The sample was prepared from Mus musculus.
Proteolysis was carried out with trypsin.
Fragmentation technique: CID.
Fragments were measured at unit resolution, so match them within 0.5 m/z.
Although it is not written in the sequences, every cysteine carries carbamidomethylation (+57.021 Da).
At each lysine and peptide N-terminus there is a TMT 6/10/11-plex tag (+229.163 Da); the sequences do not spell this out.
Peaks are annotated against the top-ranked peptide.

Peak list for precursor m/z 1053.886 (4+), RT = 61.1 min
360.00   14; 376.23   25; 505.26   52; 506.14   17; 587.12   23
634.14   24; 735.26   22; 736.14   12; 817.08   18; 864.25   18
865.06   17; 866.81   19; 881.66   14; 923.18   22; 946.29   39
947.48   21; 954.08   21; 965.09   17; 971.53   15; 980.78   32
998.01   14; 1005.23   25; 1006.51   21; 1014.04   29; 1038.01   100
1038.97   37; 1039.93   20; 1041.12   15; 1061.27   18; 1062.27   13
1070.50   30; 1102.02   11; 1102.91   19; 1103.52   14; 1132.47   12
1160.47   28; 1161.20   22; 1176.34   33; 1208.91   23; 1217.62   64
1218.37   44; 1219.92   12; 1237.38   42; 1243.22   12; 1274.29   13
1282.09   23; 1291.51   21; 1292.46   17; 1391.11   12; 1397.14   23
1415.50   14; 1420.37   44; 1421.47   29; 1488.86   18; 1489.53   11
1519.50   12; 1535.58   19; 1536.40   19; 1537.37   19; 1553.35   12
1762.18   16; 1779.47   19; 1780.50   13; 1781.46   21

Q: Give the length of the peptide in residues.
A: Residues: 31.

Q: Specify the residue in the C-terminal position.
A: K, that is, lysine.

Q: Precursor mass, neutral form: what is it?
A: 4211.515 Da, obtained as 4 × (m/z − 1.00728).

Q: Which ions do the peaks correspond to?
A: 376.23 -> y1 +K, 505.26 -> y2 +E, 634.14 -> y3 +E, 735.26 -> y4 +T, 864.25 -> y5 +E, 1237.38 -> y8 +DEE, 980.78 -> y14²⁺, 1038.01 -> y15²⁺ +D, 1102.91 -> y16²⁺ +E, 1217.62 -> y18²⁺ +DD, 1282.09 -> y19²⁺ +E, 1397.14 -> y21²⁺ +DD, 1519.50 -> y23²⁺ +DE, 587.12 -> b3 +LDE, 817.08 -> b5 +DD, 946.29 -> b6 +E, 1061.27 -> b7 +D, 1176.34 -> b8 +D, 1291.51 -> b9 +D, 1420.37 -> b10 +E, 1535.58 -> b11 +D, 1779.47 -> b13 +DE, 1005.23 -> b15²⁺ +DD, 1488.86 -> b23²⁺, 506.14 -> y2 isotope, 736.14 -> y4 isotope, 947.48 -> b6 isotope, 1062.27 -> b7 isotope, 1292.46 -> b9 isotope, 1421.47 -> b10 isotope, 1536.40 -> b11 isotope, 1780.50 -> b13 isotope

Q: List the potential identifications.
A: LDEDDEDDDEDDEDDEDDDDDDFDEEETEEK
Estimated probability: 0.99

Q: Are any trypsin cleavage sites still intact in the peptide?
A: Missed sites: 0.

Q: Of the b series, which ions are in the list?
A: b3, b5, b6, b7, b8, b9, b10, b11, b13, b15 and b23.

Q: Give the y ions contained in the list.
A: y1, y2, y3, y4, y5, y8, y14, y15, y16, y18, y19, y21 and y23.

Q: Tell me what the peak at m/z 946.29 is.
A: That's b6 at m/z 946.29, in other words the first 6 residues (LDEDDE), charge 1+.